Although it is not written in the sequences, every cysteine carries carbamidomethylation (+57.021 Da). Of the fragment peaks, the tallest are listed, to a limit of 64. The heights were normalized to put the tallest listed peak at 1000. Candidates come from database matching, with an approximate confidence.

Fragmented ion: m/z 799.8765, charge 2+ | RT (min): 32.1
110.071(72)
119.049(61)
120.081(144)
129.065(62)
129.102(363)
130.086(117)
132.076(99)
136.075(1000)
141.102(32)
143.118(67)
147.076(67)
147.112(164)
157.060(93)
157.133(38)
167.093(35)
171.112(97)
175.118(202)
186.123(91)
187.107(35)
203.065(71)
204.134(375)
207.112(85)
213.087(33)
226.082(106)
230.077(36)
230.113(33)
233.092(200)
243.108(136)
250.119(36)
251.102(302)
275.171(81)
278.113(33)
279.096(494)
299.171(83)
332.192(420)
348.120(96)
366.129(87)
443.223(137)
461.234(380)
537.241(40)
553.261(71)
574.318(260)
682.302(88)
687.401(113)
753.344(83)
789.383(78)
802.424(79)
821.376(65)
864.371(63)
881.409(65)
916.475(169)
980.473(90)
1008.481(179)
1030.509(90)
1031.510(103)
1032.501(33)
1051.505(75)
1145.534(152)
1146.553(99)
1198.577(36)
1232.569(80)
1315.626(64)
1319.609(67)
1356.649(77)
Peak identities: {"147.112": "y1 +K", "553.261": "y4 +YNE", "682.302": "y5 +E", "753.344": "y6 +A", "881.409": "y7 +Q", "980.473": "y8 +V", "1051.505": "y9 +A", "1198.577": "y10 +F", "1356.649": "y12 +GT", "243.108": "b2 +NQ", "129.102": "y1-H2O", "130.086": "y1-NH3", "864.371": "y7-NH3", "226.082": "b2-NH3", "299.171": "int(AVQ)", "120.081": "F immonium", "136.075": "Y immonium"}
Candidate: NQGTFAVQAEYNEK
Certainty: firm, 99%
Modifications: none
Molecular formula: C69H103N19O25
Theoretical neutral mass: 1597.7372 Da
Share of listed intensity explained: 33%
Cleavages seen: 9 of 13
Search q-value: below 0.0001
Observed mass: 1597.738 Da

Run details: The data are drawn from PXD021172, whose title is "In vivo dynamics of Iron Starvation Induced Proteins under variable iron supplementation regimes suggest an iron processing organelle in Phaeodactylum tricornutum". organism=Phaeodactylum tricornutum. Experimental condition: material: cells. enzyme=trypsin. Acquired on Q Exactive Plus.